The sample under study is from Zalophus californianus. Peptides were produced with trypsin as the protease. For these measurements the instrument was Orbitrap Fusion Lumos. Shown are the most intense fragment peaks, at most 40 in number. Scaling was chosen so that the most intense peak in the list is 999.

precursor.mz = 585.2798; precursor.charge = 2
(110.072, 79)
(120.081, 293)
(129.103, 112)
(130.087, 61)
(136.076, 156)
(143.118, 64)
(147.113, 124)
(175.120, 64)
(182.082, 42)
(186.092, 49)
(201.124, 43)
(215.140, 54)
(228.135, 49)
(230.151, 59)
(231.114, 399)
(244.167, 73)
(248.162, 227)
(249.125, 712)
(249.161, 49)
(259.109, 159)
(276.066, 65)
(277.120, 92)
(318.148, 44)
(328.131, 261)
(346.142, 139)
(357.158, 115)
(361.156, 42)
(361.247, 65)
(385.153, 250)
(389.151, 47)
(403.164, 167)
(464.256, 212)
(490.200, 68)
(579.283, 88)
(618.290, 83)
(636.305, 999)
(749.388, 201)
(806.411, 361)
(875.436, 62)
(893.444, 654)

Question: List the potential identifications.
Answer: EFSGLGDCLTK
Estimated probability: 99%

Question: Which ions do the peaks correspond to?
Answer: immonium F 120.081, y1-H2O 129.103, y1-NH3 130.087, y1 147.113, LT internal 215.140, GLG internal 228.135, y2-H2O 230.151, y2 248.162, a2 249.125, b2-H2O 259.109, GDC internal 276.066, b2 277.120, CLT internal 318.148, b3-H2O 346.142, y3 361.247, LGDC internal 389.151, b4-H2O 403.164, y4 464.256, y5 579.283, y6-H2O 618.290, y6 636.305, y7 749.388, y8 806.411, y9-H2O 875.436, y9 893.444